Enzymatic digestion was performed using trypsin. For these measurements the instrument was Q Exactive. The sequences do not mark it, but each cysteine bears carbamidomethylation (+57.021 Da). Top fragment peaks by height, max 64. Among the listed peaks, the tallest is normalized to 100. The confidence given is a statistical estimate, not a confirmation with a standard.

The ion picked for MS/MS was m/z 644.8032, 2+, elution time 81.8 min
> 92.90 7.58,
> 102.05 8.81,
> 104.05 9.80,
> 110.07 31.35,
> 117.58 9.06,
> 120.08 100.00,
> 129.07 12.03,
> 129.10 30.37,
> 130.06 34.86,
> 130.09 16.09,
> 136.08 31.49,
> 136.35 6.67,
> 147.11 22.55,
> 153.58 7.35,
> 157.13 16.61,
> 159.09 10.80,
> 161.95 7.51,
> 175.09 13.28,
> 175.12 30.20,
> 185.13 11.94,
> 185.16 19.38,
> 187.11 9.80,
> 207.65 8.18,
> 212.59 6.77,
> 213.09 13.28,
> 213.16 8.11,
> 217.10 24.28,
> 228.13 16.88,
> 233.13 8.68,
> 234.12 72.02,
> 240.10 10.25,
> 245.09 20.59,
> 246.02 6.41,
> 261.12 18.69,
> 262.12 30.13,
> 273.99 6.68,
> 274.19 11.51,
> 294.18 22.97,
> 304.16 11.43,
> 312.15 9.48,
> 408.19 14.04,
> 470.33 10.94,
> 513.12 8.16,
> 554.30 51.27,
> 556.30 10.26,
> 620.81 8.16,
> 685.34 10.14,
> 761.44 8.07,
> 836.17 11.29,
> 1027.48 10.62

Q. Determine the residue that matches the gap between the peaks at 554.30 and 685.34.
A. The two peaks differ by 131.04; this matches methionine (M), residue mass 131.04.

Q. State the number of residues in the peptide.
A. It contains 10 residues.

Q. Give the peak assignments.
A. 104.05 = immonium M, 120.08 = immonium F, 129.10 = y1-H2O, 130.09 = y1-NH3, 136.08 = immonium Y, 147.11 = y1, 228.13 = int(NL), 233.13 = int(PY-CO), 234.12 = a2, 245.09 = b2-NH3, 261.12 = int(PY), 262.12 = b2, 294.18 = y2, 408.19 = int(PYF), 554.30 = y4, 685.34 = y5, 1027.48 = y8

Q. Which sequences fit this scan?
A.
  NFNLDMPYFK - almost certain, 99%